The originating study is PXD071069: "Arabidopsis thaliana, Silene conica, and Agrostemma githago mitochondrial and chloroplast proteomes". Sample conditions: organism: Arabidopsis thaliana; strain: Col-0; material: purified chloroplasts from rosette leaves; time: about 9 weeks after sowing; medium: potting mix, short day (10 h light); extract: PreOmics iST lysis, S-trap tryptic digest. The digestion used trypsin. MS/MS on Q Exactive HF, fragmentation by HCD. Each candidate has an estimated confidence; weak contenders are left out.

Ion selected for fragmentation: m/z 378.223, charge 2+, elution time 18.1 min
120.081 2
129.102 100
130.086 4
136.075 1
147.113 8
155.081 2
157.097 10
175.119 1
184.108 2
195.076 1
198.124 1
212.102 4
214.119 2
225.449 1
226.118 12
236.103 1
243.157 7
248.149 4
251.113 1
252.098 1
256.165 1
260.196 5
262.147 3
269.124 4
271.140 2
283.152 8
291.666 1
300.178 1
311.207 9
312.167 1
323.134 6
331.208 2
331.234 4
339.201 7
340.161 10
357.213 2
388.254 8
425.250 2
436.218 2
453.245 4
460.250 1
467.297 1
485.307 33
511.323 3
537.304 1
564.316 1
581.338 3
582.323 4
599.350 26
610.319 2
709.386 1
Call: GVNPGAIK, firm
Formula: C33H58N10O10 | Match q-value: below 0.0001 | Observed mass: 754.431 Da | Order taken from the database: G1-V2
Interpreted peaks: 129.102 a2 | 485.307 y5 | 599.350 y6 | 226.118 int. PGA | 340.161 int. NPGA | 157.097 b2 | 147.113 y1 | 388.254 y4 | 339.201 int. PGAI | 243.157 y5++ | 260.196 y2 | 331.234 y3 | 130.086 y1-NH3 | 582.323 y6-NH3 | 269.124 int. NPG | 212.102 int. NP | 155.081 int. PG | 271.140 b3 | 214.119 int. VN | 184.108 int. NP-CO | 291.666 y6-NH3++ | 300.178 y6++